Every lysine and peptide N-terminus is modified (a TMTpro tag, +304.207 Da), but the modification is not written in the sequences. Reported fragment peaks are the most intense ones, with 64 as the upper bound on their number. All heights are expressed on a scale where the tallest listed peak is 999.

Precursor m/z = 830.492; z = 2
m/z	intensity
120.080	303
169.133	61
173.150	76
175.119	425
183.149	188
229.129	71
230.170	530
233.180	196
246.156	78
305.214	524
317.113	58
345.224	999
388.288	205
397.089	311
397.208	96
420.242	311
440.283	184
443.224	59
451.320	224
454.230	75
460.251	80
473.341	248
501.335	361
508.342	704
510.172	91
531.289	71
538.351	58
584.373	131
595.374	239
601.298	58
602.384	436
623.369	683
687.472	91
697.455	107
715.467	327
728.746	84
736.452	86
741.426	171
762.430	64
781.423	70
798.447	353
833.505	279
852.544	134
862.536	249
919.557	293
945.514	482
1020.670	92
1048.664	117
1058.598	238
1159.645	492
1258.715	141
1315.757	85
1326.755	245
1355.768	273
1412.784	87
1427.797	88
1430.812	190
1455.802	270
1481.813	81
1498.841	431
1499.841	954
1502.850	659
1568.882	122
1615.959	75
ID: PVTIFGPIADVAR
Certainty: 0.99
Not ruled out: none
Elemental formula: C71[13C]7H127N17[15N]2O20
Intensity explained: 45%
Bonds covered: 11 of 12
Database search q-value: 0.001
Neutral mass: 1658.969 Da
Order not fixed by the main ion series: P7-I8
Peak labels: 175.119 y1+; 246.156 y2+; 345.224 y3+; 460.251 y4+; 531.289 y5+; 741.426 y7+; 798.447 y8+; 945.514 y9+; 1058.598 y10+; 1159.645 y11+; 1258.715 y12+; 501.335 b2+; 602.384 b3+; 715.467 b4+; 862.536 b5+; 919.557 b6+; 1315.757 b10+; 229.129 y2-NH3+; 443.224 y4-NH3+; 781.423 y8-NH3+; 584.373 b3-H2O+; 697.455 b4-H2O+; 473.341 a2+; 687.472 a4+; 397.208 int. PIAD; 120.080 immonium F; 305.214 intact tag

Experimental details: The sample was obtained from Mus musculus. Conditions of this sample: strain: C57BL/6J; genotype: wild type; mixed in run: ages 6, 15, 24 and 30 months. Digestion enzyme: trypsin. Acquisition instrument: Orbitrap Fusion Lumos.